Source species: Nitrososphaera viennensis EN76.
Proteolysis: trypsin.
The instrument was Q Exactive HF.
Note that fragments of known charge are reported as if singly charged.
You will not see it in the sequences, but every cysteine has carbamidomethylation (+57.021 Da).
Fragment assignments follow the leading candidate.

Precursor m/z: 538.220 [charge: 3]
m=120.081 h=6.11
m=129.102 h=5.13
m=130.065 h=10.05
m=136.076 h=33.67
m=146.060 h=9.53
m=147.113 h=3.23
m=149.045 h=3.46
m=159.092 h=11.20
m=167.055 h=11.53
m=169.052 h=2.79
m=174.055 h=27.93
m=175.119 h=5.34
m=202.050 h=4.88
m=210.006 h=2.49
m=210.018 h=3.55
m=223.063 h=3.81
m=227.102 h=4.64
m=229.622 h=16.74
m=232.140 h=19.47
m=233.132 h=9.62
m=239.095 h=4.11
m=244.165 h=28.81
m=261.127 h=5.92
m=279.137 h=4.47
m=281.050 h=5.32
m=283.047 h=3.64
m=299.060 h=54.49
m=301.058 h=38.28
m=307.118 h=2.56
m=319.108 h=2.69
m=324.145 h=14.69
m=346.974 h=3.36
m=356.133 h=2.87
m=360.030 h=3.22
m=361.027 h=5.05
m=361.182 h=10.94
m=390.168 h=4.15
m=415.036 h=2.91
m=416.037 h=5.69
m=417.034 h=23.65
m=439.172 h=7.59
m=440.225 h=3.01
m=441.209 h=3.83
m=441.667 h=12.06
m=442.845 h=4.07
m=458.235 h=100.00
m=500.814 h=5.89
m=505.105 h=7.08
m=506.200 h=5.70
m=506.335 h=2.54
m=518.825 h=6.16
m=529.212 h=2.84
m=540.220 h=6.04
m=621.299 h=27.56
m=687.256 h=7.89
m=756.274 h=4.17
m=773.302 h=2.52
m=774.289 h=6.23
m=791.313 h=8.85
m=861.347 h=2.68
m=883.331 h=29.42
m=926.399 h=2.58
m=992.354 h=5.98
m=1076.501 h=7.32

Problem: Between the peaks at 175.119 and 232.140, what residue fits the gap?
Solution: It works out to 57.021, which fits glycine (G) (residue mass 57.021).

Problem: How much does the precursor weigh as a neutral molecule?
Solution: 1611.638 Da, calculated as (m/z − 1.00728) × 3.

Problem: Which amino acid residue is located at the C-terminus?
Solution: Arginine, i.e. R.

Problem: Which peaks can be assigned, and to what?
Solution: 175.119: y1, 232.140: y2, 361.182: y3, 458.235: y4, 229.622: y4^2, 621.299: y5, 926.399: y7, 324.145: b2, 439.172: b3, 540.220: b4, 687.256: b5, 774.289: b6, 992.354: b7, 440.225: y4-H2O, 441.209: y4-NH3, 756.274: b6-H2O, 227.102: int. PE, 390.168: int. YPE, 136.076: imm. Y, 159.092: imm. W

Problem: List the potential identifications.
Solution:
#1 WHDTM[+15.9949]SW[+31.9898]YPEGR	90%

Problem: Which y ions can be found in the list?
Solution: y1, y2, y3, y4, y5 and y7.

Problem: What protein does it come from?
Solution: dolichyl-phosphooligosaccharide-protein glycotransferase (NVIE_025270, A0A060HUN4), residues 74 to 85.

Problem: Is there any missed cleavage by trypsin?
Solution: Missed cleavages: none.